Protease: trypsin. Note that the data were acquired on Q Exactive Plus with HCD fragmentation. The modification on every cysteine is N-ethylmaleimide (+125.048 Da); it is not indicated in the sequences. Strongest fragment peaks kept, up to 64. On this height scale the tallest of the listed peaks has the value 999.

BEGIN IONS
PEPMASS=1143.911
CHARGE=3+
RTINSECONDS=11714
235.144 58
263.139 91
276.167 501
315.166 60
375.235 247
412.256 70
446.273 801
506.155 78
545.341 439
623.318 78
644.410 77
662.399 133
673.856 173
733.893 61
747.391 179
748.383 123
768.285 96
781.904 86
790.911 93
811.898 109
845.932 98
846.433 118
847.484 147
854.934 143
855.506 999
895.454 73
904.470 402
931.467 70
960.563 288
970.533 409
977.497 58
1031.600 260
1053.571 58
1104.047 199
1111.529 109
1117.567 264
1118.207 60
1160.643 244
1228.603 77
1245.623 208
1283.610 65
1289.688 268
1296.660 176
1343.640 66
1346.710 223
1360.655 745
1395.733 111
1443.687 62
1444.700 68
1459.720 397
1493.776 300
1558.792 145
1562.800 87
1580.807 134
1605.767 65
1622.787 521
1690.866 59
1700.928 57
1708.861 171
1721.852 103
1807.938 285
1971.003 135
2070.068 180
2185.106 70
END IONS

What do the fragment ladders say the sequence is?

For the precursor at m/z 1143.911 in charge state 3+, the neutral mass is 3428.711 Da.

y ions read from the C-terminal end; the starting point is water plus a proton (19.018):
y2 276.167: +257.149 = a gap, perhaps E + K, or R + T
y3 375.235: +99.068 = V
y4 446.273: +71.038 = A
y5 545.341: +99.068 = V
y6 644.410: +99.069 = V
y8 855.506: +211.096 = a gap, perhaps N + P
y9 970.533: +115.027 = D
y10 1117.567: +147.034 = M(+15.99)
y11 1245.623: +128.056 = Q
y12 1360.655: +115.032 = D
y13 1459.720: +99.065 = V
y14 1622.787: +163.067 = Y
y15 1721.852: +99.065 = V
From the last y ion to the whole peptide (MH+): 1707.87 = an unresolved gap

For the b series, read from the N-terminus and start from a proton (1.007):
b(n) 412.256: +411.249 = an unresolved gap
b(n) 662.399: +250.143 = a gap, perhaps H + L/I
b(n) 847.484: +185.085 = a gap, perhaps A + N, or G + Q
b(n) 960.563: +113.079 = L/I
b(n) 1031.600: +71.037 = A
b(n) 1160.643: +129.043 = E
b(n) 1289.688: +129.045 = E
b(n) 1346.710: +57.022 = G
b(n) 1493.776: +147.066 = F
b(n) 1580.807: +87.031 = S
b(n) 1708.861: +128.054 = Q
b(n) 1807.938: +99.077 = V
b(n) 1971.003: +163.065 = Y
b(n) 2070.068: +99.065 = V
b(n) 2185.106: +115.038 = D

The steps fix [411.249 Da][250.143 Da][185.085 Da]LAEEGFSQVYVDQM(ox)D[211.096 Da]VVAV[257.149 Da], where a mass stands for residues that they leave open. Mass does not tell L from I, so L stands for either.

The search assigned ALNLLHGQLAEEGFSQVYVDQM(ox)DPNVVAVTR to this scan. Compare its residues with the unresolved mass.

411.249 Da is ALNL, whose residues add up to 411.248.
250.143 Da is LH, whose residues add up to 250.143.
185.085 Da is GQ, whose residues add up to 185.080.
211.096 Da is PN, whose residues add up to 211.096.
257.149 Da is TR, whose residues add up to 257.149.
The whole peptide comes to 3428.703 Da, against 3428.711 measured.

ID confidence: 0.99
Peak assignments:
y2 276.167
y3 375.235
y4 446.273
y5 545.341
y6 644.410
y8 855.506
y9 970.533
y10 1117.567
y11 1245.623
y11^2 623.318
y12 1360.655
y13 1459.720
y14 1622.787
y14^2 811.898
y15 1721.852
b4 412.256
b6 662.399
b8 847.484
b9 960.563
b10 1031.600
b11 1160.643
b12 1289.688
b13 1346.710
b13^2 673.856
b14 1493.776
b14^2 747.391
b15 1580.807
b15^2 790.911
b16 1708.861
b16^2 854.934
b17 1807.938
b17^2 904.470
b18 1971.003
b19 2070.068
b20 2185.106
y10-CH4SO 1053.571
y11-NH3 1228.603
y12-CH4SO 1296.660
y14-CH4SO 1558.792
y14-NH3 1605.767
y23-NH3^2 1283.610
b15-H2O 1562.800
b15-H2O^2 781.904
b16-H2O 1690.866
b16-H2O^2 845.932
b18-NH3^2 977.497
internal VY-CO 235.144
internal VY 263.139
internal SQV 315.166
internal DQM(ox)D 506.155
b16-H2O^2 isotope 846.433